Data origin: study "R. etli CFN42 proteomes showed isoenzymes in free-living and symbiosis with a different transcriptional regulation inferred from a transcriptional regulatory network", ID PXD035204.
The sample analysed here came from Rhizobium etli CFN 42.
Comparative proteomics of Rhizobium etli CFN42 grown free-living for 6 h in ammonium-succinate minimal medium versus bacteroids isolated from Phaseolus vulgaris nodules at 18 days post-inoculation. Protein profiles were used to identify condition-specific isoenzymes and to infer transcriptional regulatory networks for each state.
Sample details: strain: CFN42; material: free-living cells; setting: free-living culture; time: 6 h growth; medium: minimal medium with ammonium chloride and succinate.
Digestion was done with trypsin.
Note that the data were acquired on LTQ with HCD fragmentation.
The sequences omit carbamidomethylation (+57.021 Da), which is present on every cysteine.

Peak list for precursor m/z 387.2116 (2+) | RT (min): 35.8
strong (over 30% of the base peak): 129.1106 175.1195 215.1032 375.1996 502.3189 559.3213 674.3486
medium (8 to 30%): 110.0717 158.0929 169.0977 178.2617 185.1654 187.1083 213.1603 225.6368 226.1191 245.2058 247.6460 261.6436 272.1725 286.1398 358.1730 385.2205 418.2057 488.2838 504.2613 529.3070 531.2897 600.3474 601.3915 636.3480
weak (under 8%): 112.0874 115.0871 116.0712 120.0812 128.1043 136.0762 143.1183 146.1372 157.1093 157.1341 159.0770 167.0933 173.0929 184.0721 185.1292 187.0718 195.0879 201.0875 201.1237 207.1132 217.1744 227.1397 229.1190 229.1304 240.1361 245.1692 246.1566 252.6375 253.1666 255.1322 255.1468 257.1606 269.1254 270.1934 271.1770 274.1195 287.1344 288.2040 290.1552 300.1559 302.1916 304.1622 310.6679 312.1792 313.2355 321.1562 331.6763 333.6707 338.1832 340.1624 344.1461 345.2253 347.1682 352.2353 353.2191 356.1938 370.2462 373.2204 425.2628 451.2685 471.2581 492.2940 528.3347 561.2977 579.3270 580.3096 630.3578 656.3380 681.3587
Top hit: VDAIAER (very high, 99%)
PTMs: none
Monoisotopic mass: 772.4079 Da
Precursor error: +0.9 ppm
Explained intensity: 45%
Bonds covered: 6 of 6
Protein match: Probable transcriptional regulator protein, TetR family (RHE_CH00081, Q2KE29)
Position in protein: 51-57
Organism: Rhizobium etli
Precursor neutral mass: 772.409 Da
Order taken from the database: none
Labelled peaks: imm R-NH3 112.0874, y1-H2O 157.1093, internal AI-CO 157.1341, y1-NH3 158.0929, internal DA-CO 159.0770, internal AE-CO 173.0929, y1 175.1195, internal AI 185.1292, internal DA 187.0718, a2 187.1083, internal AE 201.0875, b2 215.1032, b3 286.1398, y2-NH3 287.1344, internal DAI 300.1559, y2 304.1622, y3-NH3 358.1730, y3 375.1996, y4-NH3 471.2581, y4 488.2838, y5 559.3213, y6-H2O 656.3380, y6 674.3486